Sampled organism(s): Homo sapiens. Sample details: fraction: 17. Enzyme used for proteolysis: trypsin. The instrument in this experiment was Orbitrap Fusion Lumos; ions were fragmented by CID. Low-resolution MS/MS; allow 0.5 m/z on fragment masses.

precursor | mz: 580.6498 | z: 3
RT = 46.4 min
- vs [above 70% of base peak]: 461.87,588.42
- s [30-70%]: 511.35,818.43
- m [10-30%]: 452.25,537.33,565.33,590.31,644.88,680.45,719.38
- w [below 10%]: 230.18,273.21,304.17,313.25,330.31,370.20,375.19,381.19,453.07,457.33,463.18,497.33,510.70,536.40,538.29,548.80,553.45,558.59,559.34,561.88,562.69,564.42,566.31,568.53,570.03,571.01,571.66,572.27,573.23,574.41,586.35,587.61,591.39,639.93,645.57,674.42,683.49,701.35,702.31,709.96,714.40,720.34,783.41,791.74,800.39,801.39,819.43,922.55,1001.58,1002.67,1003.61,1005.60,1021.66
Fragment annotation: 304.17 [y_2 +ER] | 375.19 [y_3 +A] | 590.31 [y_5 +QS] | 719.38 [y_6 +E] | 818.43 [y_7 +V] | 588.42 [y_8++ +K(tmt)] | 644.88 [y_9++ +I] | 680.45 [y_10++ +A] | 381.19 [b_1 +(tmt)-C(triox)] | 452.25 [b_2 +A] | 565.33 [b_3 +I] | 922.55 [b_4 +K(tmt)] | 461.87 [b_4++] | 1021.66 [b_5 +V] | 511.35 [b_5++] | 639.93 [b_7++ +EQ] | 683.49 [b_8++ +S] | 783.41 [b_10++ +AE] | 572.27 [y_5-H2O] | 701.35 [y_6-H2O] | 674.42 [b_8-H2O++] | 709.96 [b_9-H2O++] | 537.33 [a_3] | 453.07 [b_2 isotope] | 566.31 [b_3 isotope] | 591.39 [y_5 isotope] | 702.31 [y_6-H2O isotope] | 720.34 [y_6 isotope] | 819.43 [y_7 isotope]
Peptide call: (tmt)-C(triox)AIK(tmt)VEQSAER
Match probability: 90%
Other contenders: none in contention
Molecular formula: C66[13C]8H128N18[15N]2O25S
Calculated mass: 1738.9289 Da
Cleavages seen: 10 of 10
Precursor neutral mass: 1738.928 Da